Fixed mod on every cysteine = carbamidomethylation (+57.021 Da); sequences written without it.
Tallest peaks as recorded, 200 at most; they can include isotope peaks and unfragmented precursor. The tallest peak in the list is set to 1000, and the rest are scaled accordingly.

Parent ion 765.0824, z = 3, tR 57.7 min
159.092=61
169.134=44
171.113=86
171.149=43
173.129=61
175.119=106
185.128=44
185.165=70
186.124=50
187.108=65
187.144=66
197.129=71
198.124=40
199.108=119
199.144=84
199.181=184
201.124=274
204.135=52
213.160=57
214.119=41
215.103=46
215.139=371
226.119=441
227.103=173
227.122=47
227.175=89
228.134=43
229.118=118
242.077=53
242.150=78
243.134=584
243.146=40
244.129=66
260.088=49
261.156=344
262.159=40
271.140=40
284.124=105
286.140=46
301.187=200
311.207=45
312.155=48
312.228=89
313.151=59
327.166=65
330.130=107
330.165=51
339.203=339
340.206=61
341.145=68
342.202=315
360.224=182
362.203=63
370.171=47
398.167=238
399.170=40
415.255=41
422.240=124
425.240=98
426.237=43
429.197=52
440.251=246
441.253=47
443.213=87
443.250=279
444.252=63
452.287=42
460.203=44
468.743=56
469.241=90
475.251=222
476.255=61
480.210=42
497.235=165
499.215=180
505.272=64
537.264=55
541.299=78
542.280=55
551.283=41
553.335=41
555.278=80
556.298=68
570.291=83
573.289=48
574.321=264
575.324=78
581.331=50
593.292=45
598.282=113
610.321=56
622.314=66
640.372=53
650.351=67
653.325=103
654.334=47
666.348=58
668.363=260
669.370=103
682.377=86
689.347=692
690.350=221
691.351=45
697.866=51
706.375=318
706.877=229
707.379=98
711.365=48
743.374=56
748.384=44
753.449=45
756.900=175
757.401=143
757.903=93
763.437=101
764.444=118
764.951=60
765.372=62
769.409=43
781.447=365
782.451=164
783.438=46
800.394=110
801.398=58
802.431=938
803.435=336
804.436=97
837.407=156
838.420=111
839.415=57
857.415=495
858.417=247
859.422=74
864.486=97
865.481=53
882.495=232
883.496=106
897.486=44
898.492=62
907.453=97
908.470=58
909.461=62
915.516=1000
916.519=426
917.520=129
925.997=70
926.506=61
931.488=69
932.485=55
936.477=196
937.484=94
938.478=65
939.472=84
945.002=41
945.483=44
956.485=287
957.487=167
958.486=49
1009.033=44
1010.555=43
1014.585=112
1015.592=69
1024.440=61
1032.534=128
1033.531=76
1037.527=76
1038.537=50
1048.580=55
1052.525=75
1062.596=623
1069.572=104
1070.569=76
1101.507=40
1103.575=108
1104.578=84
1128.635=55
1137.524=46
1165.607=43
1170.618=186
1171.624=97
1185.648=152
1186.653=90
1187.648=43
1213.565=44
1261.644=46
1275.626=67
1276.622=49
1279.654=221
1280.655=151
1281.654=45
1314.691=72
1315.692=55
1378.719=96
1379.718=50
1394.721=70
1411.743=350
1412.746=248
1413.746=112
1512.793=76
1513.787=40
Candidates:
1. LEVTPQITPEGNVLLDVDVNK 99%
PTMs: none
Elemental formula: C101H169N25O35
Share of listed intensity explained: 65%
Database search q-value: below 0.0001
Residues the ladder does not order: L1-E2, P5-Q6, N20-K21
Peak assignments:
171.11 int TP-CO
173.13 int VT-CO
185.17 int VL-CO
186.12 int NV-CO
187.11 int DV-CO
198.12 int PQ-CO
199.11 int TP
199.18 int LL-CO
201.12 int VT
213.16 int VL
214.12 int NV
215.10 int DV
215.14 a2
226.12 int PQ
227.10 int PE
227.12 int PQ+i
227.18 int LL
229.12 int EV
242.15 int QI
243.13 b2
243.15 y2-H2O
244.13 y2-NH3
261.16 y2
262.16 y2+i
271.14 int GNV
284.12 int PEG
312.16 int EVT-H2O
327.17 int TPQ
330.13 int DVD
330.17 int EVT
339.20 int PQI
340.21 int PQI+i
342.20 b3
360.22 y3
398.17 int PEGN
399.17 int PEGN+i
415.26 a4
425.24 b4-H2O
426.24 int VTPQ
429.20 int DVDV
440.25 int TPQI
441.25 int TPQI+i
443.21 int LDVD
443.25 b4
444.25 b4+i
475.25 y4
476.26 y4+i
497.24 int PEGNV
574.32 y5
575.32 y5+i
610.32 int PEGNVL
650.35 b6-H2O
666.35 int PQITPE
668.36 b6
669.37 b6+i
689.35 y6
690.35 y6+i
691.35 y6+2i
697.87 y13-NH3²⁺
706.38 y13²⁺
706.88 y13²⁺+i
707.38 y13²⁺+2i
748.38 y14-NH3²⁺
753.45 a7
756.90 y14²⁺
757.40 y14²⁺+i
757.90 y14²⁺+2i
763.44 b7-H2O
781.45 b7
782.45 b7+i
802.43 y7
803.44 y7+i
804.44 y7+2i
864.49 b8-H2O
882.50 b8
883.50 b8+i
898.49 y8-NH3
915.52 y8
916.52 y8+i
917.52 y8+2i
926.00 y17²⁺
926.51 y17²⁺+i
1014.59 y9
1015.59 y9+i
1128.64 y10
1165.61 b11
1185.65 y11
1186.65 y11+i
1187.65 y11+2i
1261.64 b12-H2O
1279.65 b12
1280.66 b12+i
1281.65 b12+2i
1314.69 y12
1315.69 y12+i
1378.72 b13
1379.72 b13+i
1394.72 y13-NH3
1411.74 y13
1412.75 y13+i
1413.75 y13+2i
1512.79 y14
1513.79 y14+i

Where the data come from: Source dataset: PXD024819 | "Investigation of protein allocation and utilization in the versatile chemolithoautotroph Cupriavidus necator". Species of origin: Cupriavidus necator H16. The digestion used trypsin. Note that the data were acquired on Q Exactive HF with HCD fragmentation.